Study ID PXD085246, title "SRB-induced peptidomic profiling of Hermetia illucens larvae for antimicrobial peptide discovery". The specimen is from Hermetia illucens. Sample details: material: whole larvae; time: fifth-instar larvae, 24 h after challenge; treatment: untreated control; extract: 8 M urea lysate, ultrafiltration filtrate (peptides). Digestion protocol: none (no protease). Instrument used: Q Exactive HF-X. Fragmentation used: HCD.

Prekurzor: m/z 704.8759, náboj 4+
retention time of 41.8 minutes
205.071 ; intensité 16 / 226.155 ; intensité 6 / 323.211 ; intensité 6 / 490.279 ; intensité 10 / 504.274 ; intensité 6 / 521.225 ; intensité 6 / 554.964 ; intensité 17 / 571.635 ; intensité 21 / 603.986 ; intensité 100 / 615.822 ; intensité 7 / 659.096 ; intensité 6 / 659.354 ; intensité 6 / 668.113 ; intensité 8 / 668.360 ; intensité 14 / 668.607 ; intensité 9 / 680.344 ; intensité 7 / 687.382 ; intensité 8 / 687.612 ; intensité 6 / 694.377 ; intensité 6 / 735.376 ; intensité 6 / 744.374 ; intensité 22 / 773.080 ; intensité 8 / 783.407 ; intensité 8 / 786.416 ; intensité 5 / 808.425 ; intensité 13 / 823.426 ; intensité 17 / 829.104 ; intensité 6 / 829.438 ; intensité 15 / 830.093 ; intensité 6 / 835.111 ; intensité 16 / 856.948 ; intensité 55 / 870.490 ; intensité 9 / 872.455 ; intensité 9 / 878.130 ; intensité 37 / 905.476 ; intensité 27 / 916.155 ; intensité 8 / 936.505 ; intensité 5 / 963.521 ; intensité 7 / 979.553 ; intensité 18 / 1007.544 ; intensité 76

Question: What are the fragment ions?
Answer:
615.822  y9^2
680.344  y10^2
744.374  y11^2
808.425  y12^2
856.948  y13^2
571.635  y13^3
905.476  y14^2
603.986  y14^3
773.080  y18^3
835.111  y19^3
878.130  y20^3
870.490  b7
1007.544  b8
504.274  b8^2
823.426  y6-17
979.553  a8
226.155  int. PK
323.211  int. PPK

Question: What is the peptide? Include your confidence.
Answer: ALEWIRTHPPKQEYVQYQARRF 0.99